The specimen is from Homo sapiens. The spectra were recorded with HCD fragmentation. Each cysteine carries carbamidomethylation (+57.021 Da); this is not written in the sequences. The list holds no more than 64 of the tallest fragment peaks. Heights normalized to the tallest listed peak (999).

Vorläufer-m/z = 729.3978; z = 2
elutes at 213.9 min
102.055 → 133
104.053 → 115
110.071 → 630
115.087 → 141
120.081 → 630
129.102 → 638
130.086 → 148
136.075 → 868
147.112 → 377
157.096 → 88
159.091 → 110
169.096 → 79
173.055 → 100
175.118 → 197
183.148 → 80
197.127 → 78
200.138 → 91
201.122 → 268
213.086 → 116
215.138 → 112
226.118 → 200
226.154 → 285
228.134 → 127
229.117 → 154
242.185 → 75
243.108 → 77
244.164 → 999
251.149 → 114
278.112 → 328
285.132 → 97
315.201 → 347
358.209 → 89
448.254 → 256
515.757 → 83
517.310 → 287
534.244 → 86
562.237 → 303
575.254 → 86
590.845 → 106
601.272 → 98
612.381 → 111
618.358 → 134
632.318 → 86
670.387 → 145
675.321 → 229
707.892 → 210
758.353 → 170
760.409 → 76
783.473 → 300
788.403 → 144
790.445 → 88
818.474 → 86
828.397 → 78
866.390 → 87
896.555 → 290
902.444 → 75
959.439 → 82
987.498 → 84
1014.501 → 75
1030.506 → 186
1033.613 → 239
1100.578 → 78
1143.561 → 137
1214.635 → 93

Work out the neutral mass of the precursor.
(m/z − 1.00728) × 2 = 1456.781 Da.

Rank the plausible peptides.
#1 [Carbamyl]-AYFHLLNQIAPK | near certain

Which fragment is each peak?
immonium H (110.071); immonium F (120.081); y1-H2O (129.102); y1-NH3 (130.086); immonium Y (136.075); y1 (147.112); internal-AP (169.096); internal-LN-CO (200.138); y2-H2O (226.154); internal-LN (228.134); internal-NQ (243.108); y2 (244.164); internal-HL (251.149); b2 (278.112); internal-FH (285.132); y3 (315.201); b8(2+) (515.757); y9(2+) (517.310); a4 (534.244); b4 (562.237); y10(2+) (590.845); y6 (670.387); b5 (675.321); a6 (760.409); y7 (783.473); b6 (788.403); y8 (896.555); b7 (902.444); b8 (1030.506); y9 (1033.613); b10 (1214.635)